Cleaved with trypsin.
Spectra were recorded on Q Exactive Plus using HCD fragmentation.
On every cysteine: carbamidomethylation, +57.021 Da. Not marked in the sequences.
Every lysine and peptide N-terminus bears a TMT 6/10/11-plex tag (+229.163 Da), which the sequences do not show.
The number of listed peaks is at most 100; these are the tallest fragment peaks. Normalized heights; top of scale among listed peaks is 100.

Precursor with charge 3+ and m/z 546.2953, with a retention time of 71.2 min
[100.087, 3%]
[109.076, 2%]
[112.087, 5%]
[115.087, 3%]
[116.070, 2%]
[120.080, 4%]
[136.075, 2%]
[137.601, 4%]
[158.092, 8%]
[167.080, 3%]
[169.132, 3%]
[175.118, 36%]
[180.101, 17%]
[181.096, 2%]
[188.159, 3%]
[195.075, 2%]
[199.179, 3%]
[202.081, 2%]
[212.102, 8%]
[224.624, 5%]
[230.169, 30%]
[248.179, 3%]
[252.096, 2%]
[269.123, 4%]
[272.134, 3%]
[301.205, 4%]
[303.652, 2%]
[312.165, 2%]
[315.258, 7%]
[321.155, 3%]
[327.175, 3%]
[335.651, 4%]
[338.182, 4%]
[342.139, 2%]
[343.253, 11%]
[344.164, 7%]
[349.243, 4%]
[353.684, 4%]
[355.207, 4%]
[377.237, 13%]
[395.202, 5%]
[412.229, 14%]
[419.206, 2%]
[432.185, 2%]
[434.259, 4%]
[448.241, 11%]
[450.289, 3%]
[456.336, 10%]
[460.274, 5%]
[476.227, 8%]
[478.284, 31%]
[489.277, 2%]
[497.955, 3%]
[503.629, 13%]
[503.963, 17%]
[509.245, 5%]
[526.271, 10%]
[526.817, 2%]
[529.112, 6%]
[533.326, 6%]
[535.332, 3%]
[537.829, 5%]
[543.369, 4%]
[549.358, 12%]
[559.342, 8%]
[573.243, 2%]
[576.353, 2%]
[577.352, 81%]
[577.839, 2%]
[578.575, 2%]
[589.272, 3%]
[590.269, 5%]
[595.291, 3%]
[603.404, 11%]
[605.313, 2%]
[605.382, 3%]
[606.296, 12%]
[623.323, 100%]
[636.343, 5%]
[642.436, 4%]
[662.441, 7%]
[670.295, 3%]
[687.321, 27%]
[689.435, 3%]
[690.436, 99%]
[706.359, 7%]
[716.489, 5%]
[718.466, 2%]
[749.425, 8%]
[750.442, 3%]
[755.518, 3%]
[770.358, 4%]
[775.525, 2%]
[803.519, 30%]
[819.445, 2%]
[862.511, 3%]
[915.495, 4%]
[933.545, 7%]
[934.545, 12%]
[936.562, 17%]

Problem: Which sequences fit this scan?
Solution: FTVLLM[+15.9949]PNGPM[+15.9949]R
How sure: very strong, 99%

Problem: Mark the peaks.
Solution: 623.323 is y6-CH4SO+ | 690.436 is b4+ | 577.352 is b3+ | 175.118 is y1+ | 478.284 is b2+ | 230.169 is cleaved tag | 803.519 is b5+ | 687.321 is y6+ | 412.229 is y4-CH4SO+ | 377.237 is b1+ | 549.358 is a3+ | 526.271 is y5-CH4SO+ | 158.092 is y1-NH3+ | 212.102 is int(PN) | 476.227 is y4+ | 559.342 is b3-H2O+ | 662.441 is a4+ | 344.164 is y6++ | 460.274 is b2-H2O+ | 112.087 is Imm-R-NH3 | 590.269 is y5+ | 770.358 is y7-CH4SO+ | 349.243 is a1+ | 355.207 is y3-CH4SO+ | 120.080 is Imm-F | 269.123 is int(PNG) | 335.651 is y6-NH3++ | 670.295 is y6-NH3+ | 450.289 is a2+ | 775.525 is a5+ | 573.243 is y5-NH3+ | 312.165 is y6-CH4SO++ | 419.206 is y3+

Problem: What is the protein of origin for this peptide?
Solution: Proliferation-associated protein 2G4 (Pa2g4, P50580), residues 321 to 332.

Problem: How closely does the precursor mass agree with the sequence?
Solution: Calculation gives m/z 546.2966, hence an error of -2.4 ppm.

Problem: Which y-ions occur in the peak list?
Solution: y1, y3, y4, y5 and y6.

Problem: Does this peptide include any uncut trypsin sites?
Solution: None were missed.